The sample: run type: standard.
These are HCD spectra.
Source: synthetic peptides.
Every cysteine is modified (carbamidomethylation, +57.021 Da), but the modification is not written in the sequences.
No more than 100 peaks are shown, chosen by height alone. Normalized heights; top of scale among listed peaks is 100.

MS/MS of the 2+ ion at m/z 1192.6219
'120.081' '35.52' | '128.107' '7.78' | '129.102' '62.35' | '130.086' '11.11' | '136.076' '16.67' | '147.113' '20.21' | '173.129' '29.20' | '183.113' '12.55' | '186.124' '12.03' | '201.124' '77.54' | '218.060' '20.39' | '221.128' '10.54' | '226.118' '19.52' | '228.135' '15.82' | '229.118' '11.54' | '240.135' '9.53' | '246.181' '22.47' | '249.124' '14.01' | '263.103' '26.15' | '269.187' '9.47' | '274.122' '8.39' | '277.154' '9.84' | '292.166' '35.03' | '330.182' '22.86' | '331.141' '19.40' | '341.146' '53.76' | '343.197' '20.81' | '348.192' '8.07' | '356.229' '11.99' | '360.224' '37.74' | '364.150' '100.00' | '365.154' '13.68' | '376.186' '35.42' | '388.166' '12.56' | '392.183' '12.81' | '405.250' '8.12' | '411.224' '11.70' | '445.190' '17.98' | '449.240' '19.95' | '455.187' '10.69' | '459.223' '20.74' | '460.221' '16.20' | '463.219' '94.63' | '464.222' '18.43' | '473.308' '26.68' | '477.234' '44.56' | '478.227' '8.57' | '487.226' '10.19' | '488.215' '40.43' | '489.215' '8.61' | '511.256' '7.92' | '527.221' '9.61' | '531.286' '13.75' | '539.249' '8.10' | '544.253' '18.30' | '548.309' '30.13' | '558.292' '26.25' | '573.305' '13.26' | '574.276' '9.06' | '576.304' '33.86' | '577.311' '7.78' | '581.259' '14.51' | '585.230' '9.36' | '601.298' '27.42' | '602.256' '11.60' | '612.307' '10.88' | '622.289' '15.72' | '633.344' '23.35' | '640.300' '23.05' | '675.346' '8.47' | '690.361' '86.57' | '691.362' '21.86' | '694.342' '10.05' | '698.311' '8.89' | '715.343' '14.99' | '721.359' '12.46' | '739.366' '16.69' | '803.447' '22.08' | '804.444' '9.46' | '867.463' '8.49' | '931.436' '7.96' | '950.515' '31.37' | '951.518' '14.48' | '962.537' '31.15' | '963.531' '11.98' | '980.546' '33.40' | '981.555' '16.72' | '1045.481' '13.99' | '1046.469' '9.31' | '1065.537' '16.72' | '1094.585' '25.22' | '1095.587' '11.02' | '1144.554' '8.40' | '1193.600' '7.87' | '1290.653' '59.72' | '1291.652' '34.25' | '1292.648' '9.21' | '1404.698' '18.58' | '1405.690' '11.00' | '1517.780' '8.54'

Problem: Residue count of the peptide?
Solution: A total of 20 residues.

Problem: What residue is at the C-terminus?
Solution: Residue: lysine (K).

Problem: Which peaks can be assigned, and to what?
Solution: [(147.11, "y1 +K"), (246.18, "y2 +V"), (360.22, "y3 +N"), (473.31, "y4 +L"), (633.34, "y5 +C"), (690.36, "y6 +G"), (803.45, "y7 +I"), (950.52, "y8 +F"), (1065.54, "y9 +D"), (1290.65, "y11 +PQ"), (1404.70, "y12 +N"), (1517.78, "y13 +L"), (201.12, "b2 +VT"), (348.19, "b3 +F"), (463.22, "b4 +D"), (576.30, "b5 +L"), (739.37, "b6 +Y"), (867.46, "b7 +K"), (980.55, "b8 +L"), (1094.59, "b9 +N"), (129.10, "y1-18"), (130.09, "y1-17"), (343.20, "y3-17"), (694.34, "y12-17^2"), (183.11, "b2-18"), (330.18, "b3-18"), (558.29, "b5-18"), (721.36, "b6-18"), (962.54, "b8-18"), (173.13, "a2"), (548.31, "a5"), (218.06, "internal GC"), (221.13, "internal TF-28"), (226.12, "internal PQ"), (228.14, "internal LN"), (229.12, "internal DL"), (249.12, "internal TF"), (263.10, "internal FD"), (274.12, "internal CL"), (277.15, "internal LY"), (292.17, "internal YK"), (331.14, "internal IGC"), (341.15, "internal PQD"), (356.23, "internal KLN"), (364.15, "internal TFD"), (376.19, "internal FDL"), (388.17, "internal CLN"), (392.18, "internal DLY"), (405.25, "internal LYK"), (445.19, "internal GCLN"), (455.19, "internal NPQD"), (477.23, "internal TFDL"), (488.22, "internal PQDF"), (539.25, "internal FDLY"), (601.30, "internal PQDFI"), (120.08, "imm F"), (136.08, "imm Y"), (365.15, "internal TFD iso1"), (464.22, "b4 iso1"), (489.22, "internal PQDF iso1"), (577.31, "b5 iso1"), (691.36, "y6 iso1"), (804.44, "y7 iso1"), (951.52, "y8 iso1"), (981.56, "b8 iso1"), (1095.59, "b9 iso1"), (1291.65, "y11 iso1"), (1292.65, "y11 iso2"), (1405.69, "y12 iso1")]

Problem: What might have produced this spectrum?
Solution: VTFDLYKLNPQDFIGCLNVK [very strong, 99%]

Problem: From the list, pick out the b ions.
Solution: b2, b3, b4, b5, b6, b7, b8 and b9.

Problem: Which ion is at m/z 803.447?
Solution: Assignment for m/z 803.447: y7, i.e. the last 7 residues (IGCLNVK), charge 1+.

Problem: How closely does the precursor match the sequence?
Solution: The theoretical m/z is 1192.6196, which gives an error of +1.9 ppm.

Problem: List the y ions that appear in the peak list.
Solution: y1, y2, y3, y4, y5, y6, y7, y8, y9, y11, y12 and y13.